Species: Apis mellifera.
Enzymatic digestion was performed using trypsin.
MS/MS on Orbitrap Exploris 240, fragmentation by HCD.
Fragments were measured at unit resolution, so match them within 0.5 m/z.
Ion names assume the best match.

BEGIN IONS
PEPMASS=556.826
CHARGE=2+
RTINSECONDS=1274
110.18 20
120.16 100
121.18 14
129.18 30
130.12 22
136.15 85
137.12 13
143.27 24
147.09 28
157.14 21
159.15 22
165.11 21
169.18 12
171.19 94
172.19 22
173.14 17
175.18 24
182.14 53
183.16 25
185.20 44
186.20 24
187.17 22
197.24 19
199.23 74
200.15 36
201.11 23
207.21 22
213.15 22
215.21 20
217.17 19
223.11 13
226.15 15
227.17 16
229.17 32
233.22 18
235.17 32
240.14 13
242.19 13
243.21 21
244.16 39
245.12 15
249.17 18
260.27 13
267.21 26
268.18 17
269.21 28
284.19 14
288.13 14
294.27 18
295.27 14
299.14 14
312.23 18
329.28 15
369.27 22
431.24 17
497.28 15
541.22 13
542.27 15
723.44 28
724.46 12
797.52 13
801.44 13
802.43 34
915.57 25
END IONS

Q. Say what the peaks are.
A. imm. H = 110.18, imm. F = 120.16, y1-H2O = 129.18, y1 = 147.09, a2 = 171.19, b2 = 199.23, a3 = 284.19, y2 or b3-H2O = 294.27, b3 = 312.23, y3 = 431.24, y4-NH3 = 542.27, y6 = 801.44, b7-NH3 = 802.43

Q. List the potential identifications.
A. VVILEQHFK
Match confidence: very high, 98%

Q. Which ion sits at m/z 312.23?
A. Ion: b3. m/z: 312.23. Corresponds to the first 3 residues (VVI), charge 1+.

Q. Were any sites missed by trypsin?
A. There are none.